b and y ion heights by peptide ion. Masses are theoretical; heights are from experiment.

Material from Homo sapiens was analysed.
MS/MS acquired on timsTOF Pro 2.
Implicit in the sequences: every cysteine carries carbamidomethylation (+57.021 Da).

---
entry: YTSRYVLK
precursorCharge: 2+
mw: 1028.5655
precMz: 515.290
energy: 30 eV
masses: [260.197,265.118,359.265,508.251,522.329,671.315,678.430,765.462,770.383,866.509,883.467]
heights: [229,76,115,130,79,334,97,395,999,340,772]
label: ["y2","b2","y3","b4","y4","b5","y5","y6","b6","y7","b7"]

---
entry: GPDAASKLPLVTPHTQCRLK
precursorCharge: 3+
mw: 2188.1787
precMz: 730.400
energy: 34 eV
masses: [412.183,520.277,525.303,570.801,627.310,725.403,740.394,781.945,925.027,950.531,1049.599]
heights: [783,999,72,546,712,877,460,618,841,223,460]
label: ["b5","y8^2","b11^2","y9^2","b7","y12^2","b8","y13^2","y16^2","b10","b11"]

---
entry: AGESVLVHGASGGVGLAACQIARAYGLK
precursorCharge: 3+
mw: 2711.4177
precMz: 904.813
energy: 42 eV
masses: [317.218,345.140,354.214,444.209,446.274,480.282,510.303,551.319,557.293,561.781,625.837,639.826,656.361,661.356,696.367,731.886,767.405,778.457,793.420,850.442,852.964,891.541,896.480,921.479,931.999,960.510,1008.511,1019.600,1029.039,1065.532,1078.573,1081.560,1117.079,1122.554,1135.115,1179.630,1198.611,1221.622,1227.121,1228.166,1250.667,1278.644,1283.663,1292.687,1321.704,1434.789,1533.802,1693.833]
heights: [417,343,321,284,542,483,254,277,538,354,442,483,959,229,380,383,217,335,446,199,92,288,343,531,509,999,125,111,852,155,789,269,288,100,531,203,299,516,162,332,302,240,358,214,291,240,173,277]
label: ["y3","b4","y6^2","b5","y8^2","y4","y9^2","y5","b6","b13^2","y11^2","b15^2","b7","y12^2","b16^2","b17^2","b18^2","y7","b8","b9","y17^2","y8","y18^2","b10","y19^2","y20^2","b11","y9","y21^2","b12","y22^2","b23^2","b24^2","b13","y23^2","y10","b25^2","b14","b26^2","y25^2","y11","b15","b27^2","y26^2","y12","y13","b18","b19"]

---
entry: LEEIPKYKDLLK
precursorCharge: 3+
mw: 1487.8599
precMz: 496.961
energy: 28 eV
masses: [243.134,372.177,373.281,390.237,488.308,502.811,559.353,616.403,623.874,688.395,779.466,907.561,1004.614,1116.594,1117.698,1229.678]
heights: [238,180,156,205,252,999,217,154,739,632,201,328,552,101,127,160]
label: ["b2","b3","y3","y6^2","y4","y8^2","y9^2","y5","y10^2","y11^2","y6","y7","y8","b9","y9","b10"]

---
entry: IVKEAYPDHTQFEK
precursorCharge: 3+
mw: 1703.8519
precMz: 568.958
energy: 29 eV
masses: [395.198,423.224,452.712,470.297,501.238,527.272,541.334,551.282,582.770,618.288,641.825,652.330,682.810,704.398,746.857,779.880,789.389,796.391,904.416,916.477,1001.469,1164.532,1235.569,1364.612]
heights: [442,214,212,145,359,382,122,253,113,654,214,235,555,207,999,336,124,518,134,184,785,120,108,138]
label: ["y6^2","y3","y7^2","b4","y8^2","b9^2","b5","y4","y9^2","y10^2","b11^2","y5","y11^2","b6","y12^2","b13^2","y6","y13^2","y7","b8","y8","y9","y10","y11"]

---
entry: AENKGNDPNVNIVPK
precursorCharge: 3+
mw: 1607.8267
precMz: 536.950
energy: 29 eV
masses: [244.166,570.361,614.289,669.429,729.316,880.525,1153.523]
heights: [999,206,683,646,492,470,66]
label: ["y2","y5","b6","y6","b7","y8","b11"]

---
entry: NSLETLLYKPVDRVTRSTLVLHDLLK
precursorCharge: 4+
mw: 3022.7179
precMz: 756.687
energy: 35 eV
masses: [260.197,315.166,373.281,444.209,545.257,625.367,771.425,934.488,1045.626,1127.157]
heights: [549,999,470,575,480,110,390,290,215,729]
label: ["y2","b3","y3","b4","b5","y5","b7","b8","y18^2","y19^2"]

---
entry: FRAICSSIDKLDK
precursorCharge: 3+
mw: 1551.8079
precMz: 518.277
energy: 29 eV
masses: [262.140,375.224,453.251,488.298,503.319,533.266,618.346,648.329,703.377,735.361,818.462,822.393,905.494,935.477,1050.504,1065.525]
heights: [522,561,999,464,451,928,986,658,748,335,606,361,232,393,419,329]
label: ["y2","y3","y8^2","b4","y4","y9^2","y5","b5","y12^2","b6","y7","b7","y8","b8","b9","y9"]

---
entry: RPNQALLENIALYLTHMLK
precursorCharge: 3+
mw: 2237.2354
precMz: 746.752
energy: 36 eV
masses: [254.161,260.197,284.154,340.696,368.204,371.718,391.237,397.238,453.249,461.759,496.263,509.791,518.780,528.296,545.310,567.300,575.322,601.852,610.841,629.344,658.873,667.383,680.384,723.395,742.428,748.915,779.937,793.468,805.457,836.479,855.981,871.997,905.491,922.510,924.510,990.030,1018.575,1036.553,1046.572,1089.613,1149.637,1202.697,1220.675,1316.740,1333.759]
heights: [275,95,264,341,148,205,136,282,435,637,191,332,999,141,285,116,606,187,232,364,125,467,282,219,419,171,150,384,285,210,127,20,375,473,218,96,508,630,325,608,185,152,73,91,127]
label: ["b2","y2","b5^2","b6^2","b3","y6^2","y3","b7^2","y7^2","b8^2","b4","y8^2","b9^2","y4","y9^2","b5","b10^2","y10^2","b11^2","y5","y11^2","b12^2","b6","y12^2","y6","b13^2","y13^2","b7","b14^2","y14^2","b15^2","y15^2","y7","b8","b16^2","b17^2","y8","b9","b18^2","y9","b10","y10","b11","y11","b12"]

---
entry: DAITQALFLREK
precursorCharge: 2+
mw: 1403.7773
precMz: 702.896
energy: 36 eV
masses: [300.155,401.203,432.257,529.262,545.341,600.299,692.409,713.383,805.493,860.451,876.530,1004.589,1105.636,1129.636,1218.720,1258.679]
heights: [805,527,694,423,888,312,659,638,763,465,534,631,999,458,305,326]
label: ["b3","b4","y3","b5","y4","b6","y5","b7","y6","b8","y7","y8","y9","b10","y10","b11"]

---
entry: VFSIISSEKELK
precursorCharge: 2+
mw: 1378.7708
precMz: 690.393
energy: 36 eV
masses: [247.144,389.239,447.260,517.334,560.344,647.376,733.409,734.408,820.441,933.525,1046.609,1133.641,1280.710]
heights: [474,740,512,531,999,247,474,715,386,158,63,765,715]
label: ["b2","y3","b4","y4","b5","b6","y6","b7","y7","y8","y9","y10","y11"]

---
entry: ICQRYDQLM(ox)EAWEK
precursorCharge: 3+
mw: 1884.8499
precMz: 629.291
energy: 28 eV
masses: [405.179,461.721,482.719,539.261,662.314,809.350,922.434,964.431,1077.515]
heights: [278,330,999,364,289,235,265,250,105]
label: ["y6^2","y7^2","b7^2","b8^2","y5","y6","y7","b7","b8"]